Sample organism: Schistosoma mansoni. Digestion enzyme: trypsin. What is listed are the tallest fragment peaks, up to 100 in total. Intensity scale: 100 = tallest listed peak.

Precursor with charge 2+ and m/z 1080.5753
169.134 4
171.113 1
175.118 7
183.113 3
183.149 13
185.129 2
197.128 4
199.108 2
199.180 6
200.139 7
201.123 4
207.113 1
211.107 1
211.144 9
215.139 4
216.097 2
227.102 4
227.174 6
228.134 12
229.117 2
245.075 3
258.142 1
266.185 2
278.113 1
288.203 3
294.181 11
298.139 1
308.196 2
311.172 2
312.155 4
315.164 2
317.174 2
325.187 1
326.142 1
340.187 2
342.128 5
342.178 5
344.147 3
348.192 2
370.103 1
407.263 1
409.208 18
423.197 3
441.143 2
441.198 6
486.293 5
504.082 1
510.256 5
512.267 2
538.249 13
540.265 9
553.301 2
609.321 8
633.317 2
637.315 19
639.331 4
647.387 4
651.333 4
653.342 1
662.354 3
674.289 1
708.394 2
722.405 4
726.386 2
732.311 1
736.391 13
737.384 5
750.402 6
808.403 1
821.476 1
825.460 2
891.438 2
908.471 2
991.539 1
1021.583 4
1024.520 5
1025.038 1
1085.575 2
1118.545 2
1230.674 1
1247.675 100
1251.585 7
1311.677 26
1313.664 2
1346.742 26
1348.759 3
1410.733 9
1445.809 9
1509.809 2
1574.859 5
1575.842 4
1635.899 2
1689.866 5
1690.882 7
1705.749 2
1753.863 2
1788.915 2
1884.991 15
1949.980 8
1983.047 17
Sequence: LPPVDEVVPEIM(ox)VAYFGLR (confidence 99%)
Modifications: oxidation on M12
Chemical formula: C101H158N22O28S
Monoisotopic mass: 2159.1337 Da
Explained intensity: 46%
Measured neutral mass: 2159.136 Da
Peak identities:
y11-64 1247.675
y12-64 1346.742
y11 1311.677
y18-64 1983.047
a2 183.149
y12 1410.733
y13-64 1445.809
b2 211.144
y17 1949.980
y1 175.118
b7 750.402
y14-64 1574.859
b6 651.333
a7 722.405
y9-64 1021.583
y2 288.203
y7 825.460
y15 1753.863
y9 1085.575
b3 308.196
y6 726.386
y13 1509.809
b6-18 633.317
b4 407.263